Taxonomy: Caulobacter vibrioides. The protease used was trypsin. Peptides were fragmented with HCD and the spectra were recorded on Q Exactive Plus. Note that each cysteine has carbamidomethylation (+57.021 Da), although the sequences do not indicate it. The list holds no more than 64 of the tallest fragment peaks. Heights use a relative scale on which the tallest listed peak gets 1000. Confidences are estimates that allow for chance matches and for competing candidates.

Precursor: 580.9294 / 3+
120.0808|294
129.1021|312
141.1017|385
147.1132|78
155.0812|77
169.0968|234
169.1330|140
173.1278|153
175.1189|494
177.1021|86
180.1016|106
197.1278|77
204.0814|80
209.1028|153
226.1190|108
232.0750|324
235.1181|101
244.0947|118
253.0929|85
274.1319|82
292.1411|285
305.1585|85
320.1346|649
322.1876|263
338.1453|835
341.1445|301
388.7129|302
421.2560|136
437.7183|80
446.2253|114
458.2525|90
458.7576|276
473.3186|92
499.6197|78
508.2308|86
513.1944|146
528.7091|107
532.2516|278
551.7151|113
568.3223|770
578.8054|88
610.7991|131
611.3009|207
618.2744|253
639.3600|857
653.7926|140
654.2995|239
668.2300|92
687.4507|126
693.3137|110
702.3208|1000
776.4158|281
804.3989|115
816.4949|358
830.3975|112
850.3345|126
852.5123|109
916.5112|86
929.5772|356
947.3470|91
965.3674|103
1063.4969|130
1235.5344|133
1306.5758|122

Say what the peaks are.
y_1+ = 175.1189 | y_2+ = 322.1876 | y_3+ = 421.2560 | y_4+ = 568.3223 | y_5+ = 639.3600 | y_6+ = 776.4158 | y_6++ = 388.7129 | y_7++ = 446.2253 | y_9+ = 1063.4969 | y_9++ = 532.2516 | y_11+ = 1235.5344 | y_11++ = 618.2744 | y_12+ = 1306.5758 | y_12++ = 653.7926 | y_13++ = 702.3208 | b_3+ = 338.1453 | b_9+ = 850.3345 | b_10+ = 965.3674 | b_11++ = 551.7151 | y_2-NH3+ = 305.1585 | y_7-NH3++ = 437.7183 | y_13-H2O++ = 693.3137 | b_3-H2O+ = 320.1346 | b_10-H2O+ = 947.3470 | int. PA-CO = 141.1017 | int. PA = 169.0968 | int. AH = 209.1028 | int. PAG = 226.1190 | int. HP = 235.1181 | int. AGD = 244.0947 | int. DH = 253.0929 | int. PAGD = 341.1445 | int. PAGDGD = 513.1944 | Imm-F = 120.0808

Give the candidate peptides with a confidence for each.
EAHPAGDGDDHAFVFR (prob. 0.99)

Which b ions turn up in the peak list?
b3, b9, b10 and b11.

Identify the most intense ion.
Peak at m/z 702.3208, assigned y_13++: the last 13 residues (PAGDGDDHAFVFR), charge 2+.

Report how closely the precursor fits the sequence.
Using the theoretical m/z of 580.9290, one obtains an error of +0.7 ppm.